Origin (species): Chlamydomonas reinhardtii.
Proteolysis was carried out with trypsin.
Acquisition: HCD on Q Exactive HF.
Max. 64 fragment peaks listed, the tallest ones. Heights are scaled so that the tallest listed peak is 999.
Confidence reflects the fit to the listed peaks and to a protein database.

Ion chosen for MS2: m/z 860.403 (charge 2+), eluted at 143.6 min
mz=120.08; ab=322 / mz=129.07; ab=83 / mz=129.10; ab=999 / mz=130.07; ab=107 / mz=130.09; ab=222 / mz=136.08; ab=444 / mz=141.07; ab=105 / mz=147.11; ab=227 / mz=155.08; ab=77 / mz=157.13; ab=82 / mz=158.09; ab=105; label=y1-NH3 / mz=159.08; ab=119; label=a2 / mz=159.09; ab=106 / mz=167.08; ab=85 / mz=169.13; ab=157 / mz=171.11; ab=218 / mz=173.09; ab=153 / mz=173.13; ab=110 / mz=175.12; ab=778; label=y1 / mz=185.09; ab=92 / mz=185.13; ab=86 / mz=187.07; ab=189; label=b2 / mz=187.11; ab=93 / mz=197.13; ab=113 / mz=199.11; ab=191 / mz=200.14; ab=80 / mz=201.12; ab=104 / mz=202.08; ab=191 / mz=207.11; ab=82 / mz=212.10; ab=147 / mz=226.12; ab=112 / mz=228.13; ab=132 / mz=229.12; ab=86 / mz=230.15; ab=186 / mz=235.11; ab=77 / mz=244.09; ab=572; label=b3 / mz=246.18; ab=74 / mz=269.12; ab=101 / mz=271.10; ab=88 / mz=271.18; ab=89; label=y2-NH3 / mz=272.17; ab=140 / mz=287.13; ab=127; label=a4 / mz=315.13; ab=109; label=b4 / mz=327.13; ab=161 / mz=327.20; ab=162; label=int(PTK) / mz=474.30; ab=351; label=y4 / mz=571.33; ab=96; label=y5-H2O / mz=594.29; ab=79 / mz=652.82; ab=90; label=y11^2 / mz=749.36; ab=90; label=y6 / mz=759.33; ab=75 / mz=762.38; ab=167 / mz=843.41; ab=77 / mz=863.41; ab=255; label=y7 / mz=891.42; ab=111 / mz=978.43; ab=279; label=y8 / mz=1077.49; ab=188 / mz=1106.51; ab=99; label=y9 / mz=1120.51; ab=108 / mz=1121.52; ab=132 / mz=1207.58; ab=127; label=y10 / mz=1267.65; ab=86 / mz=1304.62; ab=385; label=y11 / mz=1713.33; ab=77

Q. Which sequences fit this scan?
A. ADGATPTKDNC[Carbamidomethyl]DSVIR
Certainty: near certain
Other contenders: none